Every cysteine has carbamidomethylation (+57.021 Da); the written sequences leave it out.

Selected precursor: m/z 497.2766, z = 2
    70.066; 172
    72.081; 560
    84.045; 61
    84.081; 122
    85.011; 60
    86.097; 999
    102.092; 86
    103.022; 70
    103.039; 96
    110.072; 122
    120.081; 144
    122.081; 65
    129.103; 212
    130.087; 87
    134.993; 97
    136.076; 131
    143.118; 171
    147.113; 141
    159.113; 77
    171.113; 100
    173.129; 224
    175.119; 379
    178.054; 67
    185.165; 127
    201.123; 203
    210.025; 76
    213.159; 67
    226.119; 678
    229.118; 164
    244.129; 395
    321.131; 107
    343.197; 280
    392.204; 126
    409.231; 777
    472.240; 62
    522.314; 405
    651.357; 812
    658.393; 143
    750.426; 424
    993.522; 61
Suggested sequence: QLTELHPR, 90%
Monoisotopic mass: 992.5403 Da
Mass error: -1.7 ppm
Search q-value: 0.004
Organism: Chlamydomonas reinhardtii
Observed mass: 992.539 Da
Matched peaks:
- 70.066: imm. P
- 84.045: imm. E-H2O
- 86.097: imm. L/I
- 110.072: imm. H
- 175.119: y1
- 343.197: b3
- 392.204: y3-NH3
- 409.231: y3
- 472.240: b4
- 522.314: y4
- 651.357: y5

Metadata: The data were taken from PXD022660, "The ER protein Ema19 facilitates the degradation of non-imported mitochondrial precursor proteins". Organisms in this study: Chlamydomonas reinhardtii and Saccharomyces cerevisiae. Sample details: material: cell lysate; medium: full medium with 2% glucose; extract: GFP-Trap co-immunoprecipitation, on-bead tryptic digest. The sample was digested using trypsin. The measurements were made on Q Exactive HF. The peak lists were processed by MaxQuant, which moves fragments of known charge to their 1+ m/z.